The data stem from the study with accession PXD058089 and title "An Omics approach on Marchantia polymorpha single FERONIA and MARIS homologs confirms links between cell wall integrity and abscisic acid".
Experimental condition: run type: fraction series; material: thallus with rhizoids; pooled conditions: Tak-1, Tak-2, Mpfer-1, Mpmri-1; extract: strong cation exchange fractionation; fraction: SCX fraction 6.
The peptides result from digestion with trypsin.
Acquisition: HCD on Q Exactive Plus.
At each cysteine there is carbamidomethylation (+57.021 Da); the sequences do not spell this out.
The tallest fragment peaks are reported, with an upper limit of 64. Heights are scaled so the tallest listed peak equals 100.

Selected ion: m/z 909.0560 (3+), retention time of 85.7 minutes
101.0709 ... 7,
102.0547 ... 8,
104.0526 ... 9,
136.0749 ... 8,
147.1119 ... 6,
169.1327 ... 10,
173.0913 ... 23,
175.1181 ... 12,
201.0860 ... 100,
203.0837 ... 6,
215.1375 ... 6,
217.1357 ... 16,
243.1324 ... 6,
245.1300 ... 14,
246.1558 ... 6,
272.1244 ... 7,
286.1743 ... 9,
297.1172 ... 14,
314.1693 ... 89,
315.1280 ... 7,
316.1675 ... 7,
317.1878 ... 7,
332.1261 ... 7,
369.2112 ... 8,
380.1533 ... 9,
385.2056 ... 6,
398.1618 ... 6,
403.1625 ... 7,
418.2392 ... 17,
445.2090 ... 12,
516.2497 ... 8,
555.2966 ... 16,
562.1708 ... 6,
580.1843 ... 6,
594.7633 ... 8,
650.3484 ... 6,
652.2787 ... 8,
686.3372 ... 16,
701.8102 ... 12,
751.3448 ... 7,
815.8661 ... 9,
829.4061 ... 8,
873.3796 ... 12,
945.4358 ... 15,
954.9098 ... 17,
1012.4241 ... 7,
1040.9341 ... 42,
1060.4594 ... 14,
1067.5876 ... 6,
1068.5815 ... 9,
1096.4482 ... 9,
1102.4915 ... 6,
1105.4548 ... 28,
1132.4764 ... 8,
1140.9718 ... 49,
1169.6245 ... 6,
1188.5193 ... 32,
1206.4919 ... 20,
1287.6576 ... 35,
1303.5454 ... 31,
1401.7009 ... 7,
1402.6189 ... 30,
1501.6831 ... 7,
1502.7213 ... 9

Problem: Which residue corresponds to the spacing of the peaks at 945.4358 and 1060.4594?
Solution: A gap of 115.0236 fits aspartate (D), residue mass 115.0269.

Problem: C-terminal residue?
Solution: Arginine (R)

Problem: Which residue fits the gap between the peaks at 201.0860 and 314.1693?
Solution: Subtraction gives 113.0833, which matches the residue mass of leucine or isoleucine (L/I) (113.0841).

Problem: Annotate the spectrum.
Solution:
y1+: 175.12
y2+: 246.16
y3+: 317.19
y4+: 418.24
y5+: 555.30
y6+: 686.34
y8+: 945.44
y9+: 1060.46
y11+: 1188.52
y11++: 594.76
y12+: 1303.55
y12++: 652.28
y13+: 1402.62
y13++: 701.81
y14+: 1501.68
y14++: 751.34
y15++: 815.87
y16++: 873.38
y17++: 954.91
y18++: 1012.42
y19++: 1040.93
y20++: 1105.45
y21++: 1140.97
y22++: 1206.49
b2+: 201.09
b3+: 314.17
b4+: 445.21
b5+: 516.25
y20-H2O++: 1096.45
a2+: 173.09
a3+: 286.17
internal MA: 203.08
internal EL-CO: 215.14
internal LM-CO: 217.14
internal EL: 243.13
internal LM: 245.13
internal VDG: 272.12
internal LMA: 316.17
internal MAE: 332.13
immonium E: 102.05
immonium M: 104.05
immonium Y: 136.07

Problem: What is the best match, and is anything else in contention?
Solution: AELMAEGDYDEVVDGADCVMHTAAR (almost certain)

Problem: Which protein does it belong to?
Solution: 3-beta hydroxysteroid dehydrogenase/isomerase domain-containing protein (AXG93_3105s1020, A0A176WLS5), residues 69 to 93.